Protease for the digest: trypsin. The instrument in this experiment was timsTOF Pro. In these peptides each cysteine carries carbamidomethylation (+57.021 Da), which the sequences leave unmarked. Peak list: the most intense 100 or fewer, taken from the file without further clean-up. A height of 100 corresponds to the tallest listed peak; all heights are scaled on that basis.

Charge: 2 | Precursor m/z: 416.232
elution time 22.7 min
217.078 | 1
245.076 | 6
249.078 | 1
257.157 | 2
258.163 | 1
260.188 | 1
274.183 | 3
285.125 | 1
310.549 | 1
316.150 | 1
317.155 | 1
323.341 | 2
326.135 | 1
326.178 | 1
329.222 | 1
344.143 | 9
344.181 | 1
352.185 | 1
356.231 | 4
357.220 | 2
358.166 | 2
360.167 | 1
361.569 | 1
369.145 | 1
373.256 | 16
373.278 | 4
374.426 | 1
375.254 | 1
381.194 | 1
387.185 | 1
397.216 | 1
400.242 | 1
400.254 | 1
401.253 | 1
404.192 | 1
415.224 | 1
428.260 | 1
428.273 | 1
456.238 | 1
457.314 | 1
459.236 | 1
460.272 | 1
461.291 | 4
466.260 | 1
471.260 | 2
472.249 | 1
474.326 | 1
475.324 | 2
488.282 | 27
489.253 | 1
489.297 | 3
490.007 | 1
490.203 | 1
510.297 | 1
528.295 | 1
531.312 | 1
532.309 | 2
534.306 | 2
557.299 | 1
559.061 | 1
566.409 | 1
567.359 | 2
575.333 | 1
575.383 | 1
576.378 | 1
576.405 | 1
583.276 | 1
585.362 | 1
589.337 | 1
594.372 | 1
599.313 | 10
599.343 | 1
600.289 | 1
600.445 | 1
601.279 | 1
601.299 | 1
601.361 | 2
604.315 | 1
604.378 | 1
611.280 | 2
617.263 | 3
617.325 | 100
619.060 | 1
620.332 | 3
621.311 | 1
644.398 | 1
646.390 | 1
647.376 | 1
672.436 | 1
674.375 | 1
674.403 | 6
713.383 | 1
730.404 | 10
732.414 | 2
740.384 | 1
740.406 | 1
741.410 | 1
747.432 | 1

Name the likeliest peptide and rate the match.
#1 TLEDVVR | confident

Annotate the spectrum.
y5: 617.325
y4: 488.282
y3: 373.256
y6: 730.404
y5-H2O: 599.313
internal-EDV: 344.143
internal-ED: 245.076
y3-NH3: 356.231
y4-NH3: 471.260
y6-NH3: 713.383
internal-EDV-H2O: 326.135
b3: 344.181

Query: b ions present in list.
b3.

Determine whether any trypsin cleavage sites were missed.
Count: 0.

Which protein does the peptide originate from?
Pole-organizing protein popZ (popZ, A0A0H3C7Y4), residues 135 to 141.

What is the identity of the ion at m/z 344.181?
Assignment for m/z 344.181: b3, i.e. the first 3 residues (TLE), charge 1+.